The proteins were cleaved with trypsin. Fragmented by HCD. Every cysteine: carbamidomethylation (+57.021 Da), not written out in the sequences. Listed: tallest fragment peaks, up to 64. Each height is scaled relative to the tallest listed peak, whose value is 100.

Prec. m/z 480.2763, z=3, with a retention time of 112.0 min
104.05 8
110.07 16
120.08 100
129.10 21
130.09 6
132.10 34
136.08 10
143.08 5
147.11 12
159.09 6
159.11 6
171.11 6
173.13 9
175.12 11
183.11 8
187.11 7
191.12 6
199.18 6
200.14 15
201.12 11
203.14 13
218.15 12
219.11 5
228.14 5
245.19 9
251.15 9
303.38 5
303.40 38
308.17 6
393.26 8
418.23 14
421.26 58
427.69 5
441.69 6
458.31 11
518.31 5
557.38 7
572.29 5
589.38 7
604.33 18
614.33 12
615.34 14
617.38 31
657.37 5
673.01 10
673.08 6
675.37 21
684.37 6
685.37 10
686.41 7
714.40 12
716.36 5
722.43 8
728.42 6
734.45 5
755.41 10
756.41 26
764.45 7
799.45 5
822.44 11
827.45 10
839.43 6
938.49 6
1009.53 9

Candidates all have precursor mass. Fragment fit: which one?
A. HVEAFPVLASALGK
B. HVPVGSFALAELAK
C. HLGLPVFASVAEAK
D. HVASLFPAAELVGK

Best fit: C

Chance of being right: 99%
Assignments: H immonium at 110.07 | F immonium at 120.08 | y1-H2O at 129.10 | y1-NH3 at 130.09 | y1 at 147.11 | SV-CO internal at 159.11 | LG internal at 171.11 | SV internal at 187.11 | FA-CO internal at 191.12 | y2-H2O at 200.14 | y2-NH3 at 201.12 | y2 at 218.15 | FA internal at 219.11 | b2 at 251.15 | b3 at 308.17 | a4 at 393.26 | y4 at 418.23 | b4 at 421.26 | b5 at 518.31 | a6 at 589.38 | y6 at 604.33 | b6 at 617.38 | y7 at 675.37 | b7 at 764.45 | y8 at 822.44